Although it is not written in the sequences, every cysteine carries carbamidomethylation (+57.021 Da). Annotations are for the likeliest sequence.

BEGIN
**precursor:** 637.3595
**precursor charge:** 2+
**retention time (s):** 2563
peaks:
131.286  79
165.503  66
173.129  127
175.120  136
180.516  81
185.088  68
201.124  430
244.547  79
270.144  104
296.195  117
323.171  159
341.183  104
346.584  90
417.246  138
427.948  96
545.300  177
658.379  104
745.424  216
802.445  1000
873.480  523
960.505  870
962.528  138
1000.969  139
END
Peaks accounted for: 173.129 = a2; 175.120 = y1; 201.124 = b2; 296.195 = b3-H2O; 417.246 = y3; 545.300 = y4; 658.379 = y5; 745.424 = y6; 802.445 = y7; 873.480 = y8; 960.505 = y9
Rank 1: LSLSAGSLQLER - secure
Mods: none; Calculated monoisotopic mass: 1272.7038 Da; Share of listed intensity explained: 76%; Bonds covered: 9 of 11; Protein match: Mitochondrial calcium uniporter regulator 1 (MCUR1, Q96AQ8); Precursor neutral mass: 1272.704 Da; Order taken from the database: L1-S2, L10-E11

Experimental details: The sample originates from Homo sapiens. Peptide fragmentation: HCD.